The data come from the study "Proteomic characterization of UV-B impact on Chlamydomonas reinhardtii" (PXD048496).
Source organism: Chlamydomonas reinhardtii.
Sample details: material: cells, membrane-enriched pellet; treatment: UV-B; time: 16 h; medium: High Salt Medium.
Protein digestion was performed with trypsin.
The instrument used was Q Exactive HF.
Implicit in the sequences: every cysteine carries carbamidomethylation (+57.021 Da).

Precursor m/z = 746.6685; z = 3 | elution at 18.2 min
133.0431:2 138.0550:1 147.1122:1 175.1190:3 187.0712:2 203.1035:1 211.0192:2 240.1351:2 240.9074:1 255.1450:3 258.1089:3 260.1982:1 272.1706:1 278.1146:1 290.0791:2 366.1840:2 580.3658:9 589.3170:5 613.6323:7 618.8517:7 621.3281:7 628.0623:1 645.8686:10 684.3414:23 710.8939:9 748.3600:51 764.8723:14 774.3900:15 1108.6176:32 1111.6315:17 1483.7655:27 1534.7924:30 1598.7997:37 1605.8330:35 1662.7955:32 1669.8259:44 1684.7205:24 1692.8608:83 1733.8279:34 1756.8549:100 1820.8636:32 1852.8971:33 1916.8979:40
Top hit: AGECSADELERM(+15.99)M(+15.99)GIVANPR (fairly confident, 90%)
Modified residues: oxidation on M12 and oxidation on M13; Precursor mass error: -1.7 ppm; Cleavages seen: 7 of 19; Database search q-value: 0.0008; Measured neutral mass: 2236.984 Da; Order not fixed by the main ion series: A1-E3, E8-N18
Matched peaks: 133.04 immonium C(cam) | 175.12 y1 | 255.15 y2-NH3 | 258.11 b3 | 272.17 y2 | 774.39 y13(2+) | 1483.77 y13-CH4SO | 1598.80 y14-CH4SO | 1662.80 y14 | 1669.83 y15-CH4SO | 1733.83 y15 | 1756.85 y16-CH4SO | 1820.86 y16 | 1916.90 y17-CH4SO